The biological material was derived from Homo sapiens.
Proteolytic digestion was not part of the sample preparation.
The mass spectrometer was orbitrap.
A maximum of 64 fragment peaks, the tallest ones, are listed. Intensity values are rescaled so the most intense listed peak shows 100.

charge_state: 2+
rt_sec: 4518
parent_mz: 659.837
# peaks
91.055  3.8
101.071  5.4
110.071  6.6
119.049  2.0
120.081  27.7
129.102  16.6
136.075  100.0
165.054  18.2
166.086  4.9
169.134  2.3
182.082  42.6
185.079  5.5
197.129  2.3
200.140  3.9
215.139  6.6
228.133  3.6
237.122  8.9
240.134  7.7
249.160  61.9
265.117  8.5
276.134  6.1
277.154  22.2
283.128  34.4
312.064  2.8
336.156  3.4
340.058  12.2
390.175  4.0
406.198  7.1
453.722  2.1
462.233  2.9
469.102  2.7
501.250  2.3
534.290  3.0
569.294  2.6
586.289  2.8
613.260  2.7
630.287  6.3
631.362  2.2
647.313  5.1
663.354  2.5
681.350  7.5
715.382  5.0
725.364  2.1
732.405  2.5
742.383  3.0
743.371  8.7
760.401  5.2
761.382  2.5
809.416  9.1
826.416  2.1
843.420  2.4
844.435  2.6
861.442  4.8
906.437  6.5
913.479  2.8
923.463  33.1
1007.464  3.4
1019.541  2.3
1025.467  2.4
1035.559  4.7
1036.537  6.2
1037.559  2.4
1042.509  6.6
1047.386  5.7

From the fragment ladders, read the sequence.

Precursor at m/z 659.837 and 2+, hence neutral mass 1317.659 Da.

y ions read from the C-terminal end; the starting point is water plus a proton (19.018):
y1 182.082: +163.064 = Y
y2 283.128: +101.046 = T
y? 913.479: +630.351 = a gap, not read here
y? 1042.509: +129.030 = E
The whole peptide (MH+) lies 276.16 above the last y ion, matching possibly L/I + Y (order not shown)

b series, N-terminal residue first, counted from a proton (1.007):
b2 277.154: +276.147 = possibly L/I + Y (order not shown)
b3 406.198: +129.044 = E
b4 534.290: +128.092 = K
b5 681.350: +147.060 = F
b6 809.416: +128.066 = Q
b7 923.463: +114.047 = N
b8 1036.537: +113.074 = L/I
Last b ion to whole peptide (MH+, less water): 264.12 = possibly T + Y (order not shown)

Sequence with mass gaps: (276.147 Da)EKFQNLTY. Read L as L or I.

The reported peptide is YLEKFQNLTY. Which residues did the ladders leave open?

276.147: YL, 276.147 by calculation
Calculated mass 1317.661 Da; observed 1317.659 Da.

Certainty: confident, 99%
Assignments:
  182.082 y1
  283.128 y2
  913.479 y7
  1042.509 y8
  277.154 b2
  406.198 b3
  534.290 b4
  681.350 b5
  809.416 b6
  923.463 b7
  462.233 b7(2+)
  1036.537 b8
  569.294 b9(2+)
  265.117 y2-H2O
  663.354 b5-H2O
  906.437 b7-NH3
  453.722 b7-NH3(2+)
  249.160 a2
  197.129 internal LT-H2O
  200.140 internal NL-CO
  215.139 internal LT
  228.133 internal NL
  276.134 internal FQ
  390.175 internal FQN
  101.071 Q immonium
  120.081 F immonium
  136.075 Y immonium